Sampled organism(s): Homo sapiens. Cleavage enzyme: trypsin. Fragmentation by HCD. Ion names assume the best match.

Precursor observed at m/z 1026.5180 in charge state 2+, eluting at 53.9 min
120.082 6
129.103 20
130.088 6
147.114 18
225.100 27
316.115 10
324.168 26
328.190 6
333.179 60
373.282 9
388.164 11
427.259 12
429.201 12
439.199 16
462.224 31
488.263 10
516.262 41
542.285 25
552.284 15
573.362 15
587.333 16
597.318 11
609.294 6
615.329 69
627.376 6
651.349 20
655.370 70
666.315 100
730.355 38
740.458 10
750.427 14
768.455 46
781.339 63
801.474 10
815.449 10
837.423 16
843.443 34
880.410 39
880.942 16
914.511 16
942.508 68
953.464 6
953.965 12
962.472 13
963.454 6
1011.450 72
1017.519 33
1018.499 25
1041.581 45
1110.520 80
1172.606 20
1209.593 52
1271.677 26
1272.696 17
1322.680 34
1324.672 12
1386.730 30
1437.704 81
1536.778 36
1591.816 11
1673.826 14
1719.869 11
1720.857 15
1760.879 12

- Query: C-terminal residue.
  Lysine, i.e. K.

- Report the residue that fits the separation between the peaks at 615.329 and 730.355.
  Measured gap 115.026 versus residue mass 115.027: a match to aspartate (D).

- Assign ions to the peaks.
  147.114: y1 +K
333.179: y3 +GE
462.224: y4 +E
609.294: y5 +F
666.315: y6 +G
781.339: y7 +D
880.410: y8 +V
1011.450: y9 +M
1110.520: y10 +V
1209.593: y11 +V
1322.680: y12 +L
1437.704: y13 +D
1536.778: y14 +V
1673.826: y15 +H
837.423: y15(2+)
1760.879: y16 +S
880.942: y16(2+)
962.472: y17(2+) +Y
516.262: b4
615.329: b5 +V
730.355: b6 +D
843.443: b7 +L
942.508: b8 +V
1041.581: b9 +V
1172.606: b10 +M
1271.677: b11 +V
1386.730: b12 +D
1719.869: b15 +GFE
953.464: b17(2+) +GE
129.103: y1-H2O
130.088: y1-NH3
953.965: y17-NH3(2+)
597.318: b5-H2O
488.263: a4
587.333: a5
815.449: a7
914.511: a8
1017.519: parent-H2O(2+)
225.100: int. SH
316.115: int. EGE
324.168: int. SHV
328.190: int. VDL
388.164: int. YSH
427.259: int. VDLV
439.199: int. SHVD
120.082: F immonium

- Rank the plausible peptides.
    KYSHVDLVVMVDGFEGEK [0.99]